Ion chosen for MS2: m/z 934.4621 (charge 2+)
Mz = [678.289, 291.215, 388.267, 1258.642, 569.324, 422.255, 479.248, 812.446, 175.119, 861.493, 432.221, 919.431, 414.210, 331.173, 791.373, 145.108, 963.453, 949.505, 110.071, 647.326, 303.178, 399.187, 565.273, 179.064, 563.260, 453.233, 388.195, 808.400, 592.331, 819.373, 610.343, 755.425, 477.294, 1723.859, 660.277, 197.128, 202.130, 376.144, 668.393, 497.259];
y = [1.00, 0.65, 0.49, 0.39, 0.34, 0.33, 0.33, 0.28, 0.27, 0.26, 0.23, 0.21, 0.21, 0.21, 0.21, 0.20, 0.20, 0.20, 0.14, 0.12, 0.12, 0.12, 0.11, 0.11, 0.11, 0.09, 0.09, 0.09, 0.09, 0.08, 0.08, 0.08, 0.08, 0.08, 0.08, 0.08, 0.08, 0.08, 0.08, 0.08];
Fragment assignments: immonium H 110.071 | whole tag 145.108 | b1 202.130 | y1 291.215 | a2 303.178 | b2 331.173 | b3-H2O 414.210 | y2 422.255 | b3 432.221 | b4 563.260 | y3 569.324 | b5-H2O 660.277 | y4 668.393 | b5 678.289 | y5 755.425 | b6 791.373 | y6 812.446 | b7 919.431 | y7 949.505
Peptide candidates:
1) [iTRAQ4plex]-GETMDLQHGSVFMK[iTRAQ4plex]: 0.99
Modified residues: an iTRAQ 4-plex tag on the N-terminus and an iTRAQ 4-plex tag on K14 | Elemental formula: C75[13C]6H130N20[15N]2O24S2 | Theoretical neutral mass: 1866.9212 Da | Share of listed intensity explained: 59% | Backbone bonds with an ion: 13 of 13 | Taxon: Mus musculus | Precursor neutral mass: 1866.910 Da | Residues the ladder does not order: none

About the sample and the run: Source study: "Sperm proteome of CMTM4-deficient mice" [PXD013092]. Organism: Mus musculus. Sample details: material: sperm; itraq mix: Cmtm4 knockout and wild type. Protein cleavage by trypsin. MS used: Q Exactive.